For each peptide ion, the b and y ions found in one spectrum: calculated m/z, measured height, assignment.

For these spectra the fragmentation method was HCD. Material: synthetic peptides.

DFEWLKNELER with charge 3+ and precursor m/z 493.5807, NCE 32
175.1190 285 y1
263.1026 999 b2
304.1616 250 y2
392.1452 178 b3
394.7167 500 y6^2+
417.2456 357 y3
451.2587 464 y7^2+
544.2984 714 y8^2+
546.2882 250 y4
608.8196 749 y9^2+
660.3311 963 y5
682.3539 71 y10^2+
788.4261 642 y6
901.5101 392 y7

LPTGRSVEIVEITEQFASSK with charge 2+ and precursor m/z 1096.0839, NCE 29
147.1128 444 y1
234.1448 333 y2
321.1768 999 y3
392.2140 666 y4
539.2824 666 y5
591.3299 222 b11^2+
667.3409 555 y6
698.3958 333 b13^2+
711.4148 222 b7
796.3835 333 y7
826.9464 444 b15^2+
840.4574 555 b8
897.4312 888 y8
900.4805 444 b16^2+
935.9991 333 b17^2+
953.5414 555 b9
1010.5153 555 y9
1052.6099 888 b10
1139.5579 555 y10
1181.6525 999 b11
1238.6263 444 y11
1294.7366 999 b12
1395.7842 444 b13
1524.8268 777 b14
1652.8854 444 b15
1799.9537 444 b16
1870.9908 333 b17
1958.0229 222 b18

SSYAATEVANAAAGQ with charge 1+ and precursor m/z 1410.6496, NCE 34
147.0764 211 y1
204.0979 442 y2
275.1350 346 y3
338.1347 692 b3
346.1721 288 y4
409.1718 999 b4
417.2092 115 y5
480.2089 903 b5
531.2521 115 y6
581.2566 423 b6
602.2892 173 y7
710.2991 711 b7
809.3676 538 b8
880.4047 288 b9
994.4476 154 b10
1065.4847 922 b11